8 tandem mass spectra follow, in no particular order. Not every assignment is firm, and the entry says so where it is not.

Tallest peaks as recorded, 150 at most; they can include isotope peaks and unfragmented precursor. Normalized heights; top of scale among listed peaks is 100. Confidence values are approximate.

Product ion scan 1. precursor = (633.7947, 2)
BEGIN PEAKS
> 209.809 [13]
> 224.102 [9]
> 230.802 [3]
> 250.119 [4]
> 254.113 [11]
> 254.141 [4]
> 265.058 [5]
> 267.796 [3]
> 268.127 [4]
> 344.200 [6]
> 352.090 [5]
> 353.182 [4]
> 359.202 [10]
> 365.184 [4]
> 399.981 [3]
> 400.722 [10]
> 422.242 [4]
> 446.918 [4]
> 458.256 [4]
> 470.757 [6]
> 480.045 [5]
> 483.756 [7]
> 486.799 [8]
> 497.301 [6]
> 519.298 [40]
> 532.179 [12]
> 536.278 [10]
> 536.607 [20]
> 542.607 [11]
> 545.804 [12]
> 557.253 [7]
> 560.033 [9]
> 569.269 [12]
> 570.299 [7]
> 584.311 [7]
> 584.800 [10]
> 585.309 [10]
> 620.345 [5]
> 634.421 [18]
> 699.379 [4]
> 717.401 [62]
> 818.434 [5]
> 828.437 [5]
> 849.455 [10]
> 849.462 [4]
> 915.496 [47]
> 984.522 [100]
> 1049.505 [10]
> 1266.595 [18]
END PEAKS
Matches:
1. SPS(ph)PTPTPGPSR(+6) (65%)
2. S(ph)PSPTPTPGPSR(+6) (30%)
The doubt is over which residue is modified.
Protein's organism: Homo sapiens
Ion assignments (top candidate):
b3-H3PO4	254.113
internal PS(ph)	265.058
b3	352.090
internal PTPG	353.182
y7++	359.202
y8-H2O++	400.722
y4	422.242
y9++	458.256
y5	519.298
b5-H2O	532.179
p-H3PO4++	584.800
y6	620.345
y7-H2O	699.379
y7	717.401
y9	915.496
y10-H3PO4	984.522

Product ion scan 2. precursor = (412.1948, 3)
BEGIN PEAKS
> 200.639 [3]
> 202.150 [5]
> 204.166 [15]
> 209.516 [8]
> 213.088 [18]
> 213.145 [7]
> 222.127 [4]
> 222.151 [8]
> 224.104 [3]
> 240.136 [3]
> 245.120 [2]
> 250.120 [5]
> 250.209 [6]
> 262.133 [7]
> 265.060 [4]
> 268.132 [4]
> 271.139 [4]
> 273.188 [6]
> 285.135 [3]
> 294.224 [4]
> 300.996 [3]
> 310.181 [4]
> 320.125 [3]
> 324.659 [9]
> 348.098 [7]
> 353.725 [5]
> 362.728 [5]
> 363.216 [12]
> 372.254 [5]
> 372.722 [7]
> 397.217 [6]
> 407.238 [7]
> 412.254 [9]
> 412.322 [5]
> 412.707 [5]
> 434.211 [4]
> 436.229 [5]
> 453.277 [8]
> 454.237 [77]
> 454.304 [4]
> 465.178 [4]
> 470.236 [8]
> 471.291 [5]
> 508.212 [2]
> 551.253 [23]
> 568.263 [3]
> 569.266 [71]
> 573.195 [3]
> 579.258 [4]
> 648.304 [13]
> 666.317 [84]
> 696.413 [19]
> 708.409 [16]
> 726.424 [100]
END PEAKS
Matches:
1. AK(+4)S(ph)PTPDGSER(+6) (65%)
2. AK(+4)SPT(ph)PDGSER(+6) (30%)
The doubt is over which residue is modified.
Protein's organism: Homo sapiens
Ion assignments (top candidate):
b2	204.166
internal PD	213.088
internal S(ph)P	265.060
b3-H3PO4	273.188
b5++	285.135
y2	310.181
b6-H2O++	324.659
y3	397.217
y4-H2O	436.229
y4	454.237
b5-H3PO4	471.291
b5-H2O	551.253
b5	569.266
b6-H2O	648.304
b6	666.317

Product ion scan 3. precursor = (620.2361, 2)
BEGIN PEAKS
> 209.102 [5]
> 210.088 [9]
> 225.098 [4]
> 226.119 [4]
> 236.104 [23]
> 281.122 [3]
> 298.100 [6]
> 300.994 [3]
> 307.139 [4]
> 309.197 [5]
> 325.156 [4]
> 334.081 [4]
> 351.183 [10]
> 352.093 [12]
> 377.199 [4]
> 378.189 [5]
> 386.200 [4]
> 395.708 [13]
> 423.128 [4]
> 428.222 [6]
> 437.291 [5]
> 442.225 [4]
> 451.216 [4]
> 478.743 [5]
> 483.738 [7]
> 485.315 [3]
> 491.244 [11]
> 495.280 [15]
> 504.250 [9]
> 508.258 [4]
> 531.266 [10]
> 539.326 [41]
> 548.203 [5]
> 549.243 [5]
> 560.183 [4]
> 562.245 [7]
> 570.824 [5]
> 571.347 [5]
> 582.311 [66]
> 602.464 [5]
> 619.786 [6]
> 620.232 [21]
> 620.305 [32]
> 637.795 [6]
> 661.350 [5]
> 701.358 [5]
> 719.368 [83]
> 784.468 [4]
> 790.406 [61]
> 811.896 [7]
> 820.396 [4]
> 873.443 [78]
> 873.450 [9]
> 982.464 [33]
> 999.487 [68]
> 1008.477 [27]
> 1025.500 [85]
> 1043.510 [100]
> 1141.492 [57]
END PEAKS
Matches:
1. S(ph)TT(ph)AHSWQR(+6) (50%)
2. S(ph)T(ph)TAHSWQR(+6) (35%)
3. ST(ph)T(ph)AHSWQR(+6) (15%)
The doubt is over which residue is modified.
Protein's organism: Homo sapiens
Ion assignments (top candidate):
y2	309.197
y5-H2O++	351.183
b3-H3PO4	352.093
y6++	395.708
b4-H3PO4	423.128
y3	495.280
b5-H3PO4	560.183
y4	582.311
y5-H2O	701.358
y5	719.368
y6	790.406
y7-H3PO4	873.443

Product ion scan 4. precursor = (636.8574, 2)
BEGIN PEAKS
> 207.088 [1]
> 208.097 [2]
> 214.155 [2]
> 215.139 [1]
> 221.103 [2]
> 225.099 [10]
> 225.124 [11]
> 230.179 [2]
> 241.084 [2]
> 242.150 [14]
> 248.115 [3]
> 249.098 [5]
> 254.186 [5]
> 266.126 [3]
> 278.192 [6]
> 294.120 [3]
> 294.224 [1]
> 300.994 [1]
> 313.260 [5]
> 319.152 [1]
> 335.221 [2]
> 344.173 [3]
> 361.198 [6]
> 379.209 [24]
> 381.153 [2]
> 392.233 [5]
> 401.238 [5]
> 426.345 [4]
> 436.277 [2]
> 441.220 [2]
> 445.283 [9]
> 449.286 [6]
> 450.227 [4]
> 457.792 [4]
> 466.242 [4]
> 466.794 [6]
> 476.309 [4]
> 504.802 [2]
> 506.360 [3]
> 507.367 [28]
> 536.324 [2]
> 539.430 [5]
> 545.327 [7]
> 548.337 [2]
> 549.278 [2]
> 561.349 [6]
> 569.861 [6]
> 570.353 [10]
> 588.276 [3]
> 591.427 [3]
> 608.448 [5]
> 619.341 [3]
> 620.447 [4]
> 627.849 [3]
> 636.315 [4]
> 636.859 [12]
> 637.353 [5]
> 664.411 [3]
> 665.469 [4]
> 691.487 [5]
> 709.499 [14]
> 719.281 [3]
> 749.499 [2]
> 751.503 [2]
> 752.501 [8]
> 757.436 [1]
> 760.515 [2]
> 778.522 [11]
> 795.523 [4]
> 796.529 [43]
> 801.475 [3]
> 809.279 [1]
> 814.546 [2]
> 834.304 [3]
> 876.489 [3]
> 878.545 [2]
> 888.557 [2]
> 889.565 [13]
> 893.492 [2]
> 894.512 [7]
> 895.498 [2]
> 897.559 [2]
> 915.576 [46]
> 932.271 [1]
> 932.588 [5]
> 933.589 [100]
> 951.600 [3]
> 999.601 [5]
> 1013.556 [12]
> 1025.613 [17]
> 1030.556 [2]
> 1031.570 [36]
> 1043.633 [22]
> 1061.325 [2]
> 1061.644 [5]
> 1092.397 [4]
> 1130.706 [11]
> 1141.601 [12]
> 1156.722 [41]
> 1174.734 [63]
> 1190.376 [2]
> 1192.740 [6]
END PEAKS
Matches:
1. LQHSTS(ph)ILR(+6)K(+4) (80%)
2. LQHST(ph)SILR(+6)K(+4) (15%)
The doubt is over which residue is modified.
Protein's organism: Homo sapiens
Ion assignments (top candidate):
a2	214.155
b2-NH3	225.124
b2	242.150
y2	313.260
b3-H2O	361.198
b3	379.209
y3	426.345
b4	466.242
y4	539.430
b5-H2O	549.278
y5-H3PO4	608.448
p-H2O++	627.849
p++	636.859
y6-H3PO4	709.499
y7-H3PO4	796.529
y7-H2O	876.489
y7	894.512
y8-H3PO4	933.589
y8-H2O	1013.556
y8	1031.570
y9-H3PO4	1061.644

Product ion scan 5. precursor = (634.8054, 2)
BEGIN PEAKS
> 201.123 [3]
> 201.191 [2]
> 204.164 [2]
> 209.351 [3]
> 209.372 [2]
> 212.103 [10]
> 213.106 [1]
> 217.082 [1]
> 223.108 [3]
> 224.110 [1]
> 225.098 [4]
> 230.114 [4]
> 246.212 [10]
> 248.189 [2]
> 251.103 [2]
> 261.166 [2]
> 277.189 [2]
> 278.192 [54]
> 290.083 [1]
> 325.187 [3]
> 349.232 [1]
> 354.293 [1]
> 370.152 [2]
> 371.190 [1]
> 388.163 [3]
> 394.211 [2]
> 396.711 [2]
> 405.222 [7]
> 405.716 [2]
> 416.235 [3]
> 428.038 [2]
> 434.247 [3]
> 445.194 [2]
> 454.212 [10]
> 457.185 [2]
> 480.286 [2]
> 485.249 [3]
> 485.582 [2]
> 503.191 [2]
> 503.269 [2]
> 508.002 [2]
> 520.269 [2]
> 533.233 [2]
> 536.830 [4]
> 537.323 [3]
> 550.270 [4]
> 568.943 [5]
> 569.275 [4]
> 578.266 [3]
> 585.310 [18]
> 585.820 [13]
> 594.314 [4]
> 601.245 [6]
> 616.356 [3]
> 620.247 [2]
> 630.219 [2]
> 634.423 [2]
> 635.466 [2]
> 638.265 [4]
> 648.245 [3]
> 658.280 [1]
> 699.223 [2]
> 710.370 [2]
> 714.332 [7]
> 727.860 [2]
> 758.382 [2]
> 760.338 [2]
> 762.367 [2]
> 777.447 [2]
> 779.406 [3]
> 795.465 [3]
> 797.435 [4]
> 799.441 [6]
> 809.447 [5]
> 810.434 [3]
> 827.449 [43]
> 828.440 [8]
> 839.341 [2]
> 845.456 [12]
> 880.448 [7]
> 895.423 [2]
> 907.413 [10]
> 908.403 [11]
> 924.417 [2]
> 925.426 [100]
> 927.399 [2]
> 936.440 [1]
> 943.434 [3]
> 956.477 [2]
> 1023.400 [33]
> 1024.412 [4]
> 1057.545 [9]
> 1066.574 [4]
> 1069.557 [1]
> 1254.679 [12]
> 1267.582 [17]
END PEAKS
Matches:
1. IK(+4)PNLS(ph)SS(ph)PR(+6) (95%)
Molecular formula: C41[13C]6H81[2H]4N15O21P2 | Calculated mass: 1267.5972 Da | Bond coverage: 5 of 9 | Protein's organism: Homo sapiens
Ion assignments:
internal PN	212.103
internal PN iso1	213.106
b2	246.212
y2-NH3	261.166
b5-NH3++	277.189
y2	278.192
internal PNL	325.187
y4-H3PO4	434.247
y3	445.194
y9++	578.266
p-H3PO4++	585.820
y5-H3PO4	601.245
y5	699.223
y6-H3PO4	714.332
y8-H3PO4	925.426
y8	1023.400
y8 iso1	1024.412
y9-H3PO4	1057.545

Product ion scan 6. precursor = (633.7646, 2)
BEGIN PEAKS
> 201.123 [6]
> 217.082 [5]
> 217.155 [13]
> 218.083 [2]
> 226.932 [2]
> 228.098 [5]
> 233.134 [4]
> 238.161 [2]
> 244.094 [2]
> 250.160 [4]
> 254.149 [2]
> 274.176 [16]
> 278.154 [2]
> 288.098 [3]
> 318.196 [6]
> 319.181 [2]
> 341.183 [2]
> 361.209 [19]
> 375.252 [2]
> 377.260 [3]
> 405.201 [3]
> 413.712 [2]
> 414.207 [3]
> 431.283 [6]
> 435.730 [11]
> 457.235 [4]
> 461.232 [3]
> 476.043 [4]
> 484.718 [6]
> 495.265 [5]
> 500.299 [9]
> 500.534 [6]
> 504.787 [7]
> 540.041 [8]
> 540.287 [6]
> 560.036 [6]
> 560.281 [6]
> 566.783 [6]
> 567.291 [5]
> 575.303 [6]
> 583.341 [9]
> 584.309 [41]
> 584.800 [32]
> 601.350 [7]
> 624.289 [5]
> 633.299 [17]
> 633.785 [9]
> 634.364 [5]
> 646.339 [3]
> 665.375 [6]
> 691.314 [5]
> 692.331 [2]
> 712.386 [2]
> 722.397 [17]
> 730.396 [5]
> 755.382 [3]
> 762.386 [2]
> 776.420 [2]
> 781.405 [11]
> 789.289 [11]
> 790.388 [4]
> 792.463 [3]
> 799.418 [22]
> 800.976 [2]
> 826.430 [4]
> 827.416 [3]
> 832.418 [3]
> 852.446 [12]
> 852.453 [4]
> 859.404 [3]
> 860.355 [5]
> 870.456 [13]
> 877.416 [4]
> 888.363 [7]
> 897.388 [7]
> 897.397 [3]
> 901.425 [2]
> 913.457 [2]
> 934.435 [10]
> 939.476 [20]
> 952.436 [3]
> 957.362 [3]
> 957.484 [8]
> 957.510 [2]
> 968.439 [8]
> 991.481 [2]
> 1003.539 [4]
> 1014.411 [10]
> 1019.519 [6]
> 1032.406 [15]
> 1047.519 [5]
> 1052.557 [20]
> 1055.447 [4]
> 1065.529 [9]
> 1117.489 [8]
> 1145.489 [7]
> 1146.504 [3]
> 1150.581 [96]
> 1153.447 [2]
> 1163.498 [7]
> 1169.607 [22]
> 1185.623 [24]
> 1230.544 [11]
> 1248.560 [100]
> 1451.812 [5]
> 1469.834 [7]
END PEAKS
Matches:
1. LSAS(ph)ETS(ph)LHR(+6) (80%)
2. LSAS(ph)ET(ph)SLHR(+6) (5%)
The doubt is over which residue is modified.
Protein's organism: Homo sapiens
Ion assignments (top candidate):
b2	201.123
b3-H2O	254.149
y2	318.196
b4-H3PO4	341.183
y3	431.283
y8-H3PO4++	484.718
y4-H3PO4	500.299
y5-H3PO4	601.350
y6-H3PO4	730.396
y7-H3PO4	897.388
y8-H3PO4	968.439
y9-H3PO4	1055.447
y9	1153.447

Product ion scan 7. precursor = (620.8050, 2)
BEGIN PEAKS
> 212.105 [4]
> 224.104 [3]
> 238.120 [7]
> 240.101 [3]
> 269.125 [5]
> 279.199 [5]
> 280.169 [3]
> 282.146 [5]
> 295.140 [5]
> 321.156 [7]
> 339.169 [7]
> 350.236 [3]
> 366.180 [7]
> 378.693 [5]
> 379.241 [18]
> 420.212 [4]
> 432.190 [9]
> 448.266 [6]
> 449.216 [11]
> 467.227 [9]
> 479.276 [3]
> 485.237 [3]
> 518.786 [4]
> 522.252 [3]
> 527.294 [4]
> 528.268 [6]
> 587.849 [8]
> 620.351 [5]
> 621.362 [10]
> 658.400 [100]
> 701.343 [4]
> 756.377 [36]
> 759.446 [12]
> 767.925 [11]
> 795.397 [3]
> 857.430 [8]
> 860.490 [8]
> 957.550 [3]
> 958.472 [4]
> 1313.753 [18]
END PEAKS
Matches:
1. AGGPTTPLS(ph)PTR(+6) (99%)
Molecular formula: C43[13C]6H84N15O20P | Calculated mass: 1239.5956 Da | Bond coverage: 5 of 11 | Protein's organism: Homo sapiens
Ion assignments:
internal GGP	212.105
b5-H2O	366.180
y6++	378.693
y3	379.241
y7-H2O++	420.212
y4-H3PO4	448.266
b6-H2O	467.227
y9-H3PO4++	479.276
b6	485.237
y9++	528.268
y6-H3PO4	658.400
y6	756.377
y7-H3PO4	759.446
y7	857.430
y8-H3PO4	860.490
y9-H3PO4	957.550
y8	958.472

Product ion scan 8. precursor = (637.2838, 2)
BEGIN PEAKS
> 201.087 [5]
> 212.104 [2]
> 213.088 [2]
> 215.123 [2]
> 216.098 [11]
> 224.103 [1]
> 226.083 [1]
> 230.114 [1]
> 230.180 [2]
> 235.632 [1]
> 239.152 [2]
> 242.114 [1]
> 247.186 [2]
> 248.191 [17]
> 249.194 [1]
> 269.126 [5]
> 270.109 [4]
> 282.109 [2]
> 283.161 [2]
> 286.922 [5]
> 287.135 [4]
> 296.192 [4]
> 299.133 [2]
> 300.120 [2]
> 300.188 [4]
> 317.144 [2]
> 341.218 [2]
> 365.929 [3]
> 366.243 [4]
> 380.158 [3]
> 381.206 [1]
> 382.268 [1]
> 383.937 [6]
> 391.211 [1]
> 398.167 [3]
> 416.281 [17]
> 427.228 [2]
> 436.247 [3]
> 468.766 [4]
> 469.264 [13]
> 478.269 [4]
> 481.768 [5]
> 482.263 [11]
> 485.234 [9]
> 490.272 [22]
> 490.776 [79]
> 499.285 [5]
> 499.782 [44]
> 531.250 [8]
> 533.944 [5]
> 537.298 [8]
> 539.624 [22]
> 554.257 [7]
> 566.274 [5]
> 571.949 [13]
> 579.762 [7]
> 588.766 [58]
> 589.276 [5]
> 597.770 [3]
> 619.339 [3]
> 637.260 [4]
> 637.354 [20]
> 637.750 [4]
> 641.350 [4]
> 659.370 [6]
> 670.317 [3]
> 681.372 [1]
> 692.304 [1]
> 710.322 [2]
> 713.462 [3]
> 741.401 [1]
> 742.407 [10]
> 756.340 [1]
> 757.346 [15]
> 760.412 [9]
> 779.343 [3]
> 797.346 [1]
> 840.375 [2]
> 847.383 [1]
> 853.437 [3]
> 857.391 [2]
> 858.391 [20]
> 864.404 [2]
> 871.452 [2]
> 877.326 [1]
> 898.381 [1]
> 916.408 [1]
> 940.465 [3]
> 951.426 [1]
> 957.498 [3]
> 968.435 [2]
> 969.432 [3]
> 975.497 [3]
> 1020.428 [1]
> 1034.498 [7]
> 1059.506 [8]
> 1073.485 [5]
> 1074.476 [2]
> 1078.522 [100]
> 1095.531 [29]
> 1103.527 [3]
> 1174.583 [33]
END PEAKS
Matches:
1. EASQTSSS(ph)PAPK(+4) (55%)
2. EASQTSS(ph)SPAPK(+4) (30%)
3. something unlisted (15%)
The doubt is over which residue is modified.
Protein's organism: Homo sapiens
Ion assignments (top candidate):
b2	201.087
y2-H2O	230.180
y2	248.191
y2 iso1	249.194
b3-H2O	270.109
b4-H2O	398.167
y4	416.281
y7-H3PO4	659.370
y6	670.317
y7	757.346
y8-H3PO4	760.412
y8-H2O	840.375
y8	858.391
y9-H2O	968.435
y9-NH3	969.432
y10	1073.485

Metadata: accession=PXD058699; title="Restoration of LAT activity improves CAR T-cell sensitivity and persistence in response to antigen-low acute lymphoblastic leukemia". The sample material stems from Homo sapiens. SDS/TCEP lysis, SP3 digestion with Lys-C/trypsin, TiO2 then Fe-NTA phosphopeptide enrichment, high-pH C18 fractionation into 12 concatenated fractions; SILAC (light/medium/heavy) analysed on Q Exactive HF-X. For digestion, trypsin was used. The mass spectrometer used for acquisition was Q Exactive HF-X. Fragment peaks have been charge-reduced to 1+ wherever their charge could be determined.